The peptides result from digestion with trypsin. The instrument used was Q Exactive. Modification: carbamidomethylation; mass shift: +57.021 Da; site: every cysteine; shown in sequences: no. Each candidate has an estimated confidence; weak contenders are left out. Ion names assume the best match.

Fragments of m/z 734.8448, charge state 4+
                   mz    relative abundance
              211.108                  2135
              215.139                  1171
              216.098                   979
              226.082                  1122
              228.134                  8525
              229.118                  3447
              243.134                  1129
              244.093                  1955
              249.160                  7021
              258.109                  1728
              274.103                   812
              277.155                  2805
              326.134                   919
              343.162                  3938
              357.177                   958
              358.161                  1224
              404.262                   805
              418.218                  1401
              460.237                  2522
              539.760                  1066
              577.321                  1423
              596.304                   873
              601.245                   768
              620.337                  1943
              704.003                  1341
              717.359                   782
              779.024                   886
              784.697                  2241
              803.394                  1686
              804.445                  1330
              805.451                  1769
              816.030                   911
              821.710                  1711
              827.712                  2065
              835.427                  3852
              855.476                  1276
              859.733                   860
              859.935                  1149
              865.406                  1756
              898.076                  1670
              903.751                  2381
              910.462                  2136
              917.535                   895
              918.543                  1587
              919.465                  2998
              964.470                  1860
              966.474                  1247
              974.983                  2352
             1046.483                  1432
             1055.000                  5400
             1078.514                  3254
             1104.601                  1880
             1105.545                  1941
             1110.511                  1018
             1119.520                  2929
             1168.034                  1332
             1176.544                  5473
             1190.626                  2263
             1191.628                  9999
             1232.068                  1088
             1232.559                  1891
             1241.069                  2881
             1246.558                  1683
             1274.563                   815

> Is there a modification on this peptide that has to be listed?
No reportable modification.

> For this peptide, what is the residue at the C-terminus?
Arginine (R)

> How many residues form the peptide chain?
Its length is 24 residues.

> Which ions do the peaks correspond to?
404.262 y3 +TKR
620.337 y5 +SE
835.427 y7 +TN
418.218 y7²⁺
964.470 y8 +E
1078.514 y9 +N
539.760 y9²⁺
596.304 y10²⁺ +L
803.394 y13²⁺ +REE
859.935 y14²⁺ +L
910.462 y15²⁺ +T
974.983 y16²⁺ +E
1055.000 y17²⁺ +C
1119.520 y18²⁺ +E
1176.544 y19²⁺ +N
784.697 y19³⁺
1241.069 y20²⁺ +E
827.712 y20³⁺
865.406 y21³⁺ +L
903.751 y22³⁺ +D
228.134 b2 +NL
343.162 b3 +D
717.359 y6-NH3
966.474 y16-NH3²⁺
1046.483 y17-NH3²⁺
1110.511 y18-H2O²⁺
1168.034 y19-NH3²⁺
1232.068 y20-H2O²⁺
1232.559 y20-NH3²⁺
211.108 b2-NH3
326.134 b3-NH3
215.139 int(TL)
216.098 int(TN)
226.082 int(EN-H2O)
229.118 int(LD)
243.134 int(LE)
244.093 int(EN)
357.177 int(LEN)
358.161 int(DLE)

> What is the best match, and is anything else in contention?
NLDLENECETLREELNETNSETKR (prob. 99%)

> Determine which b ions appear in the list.
b2 and b3.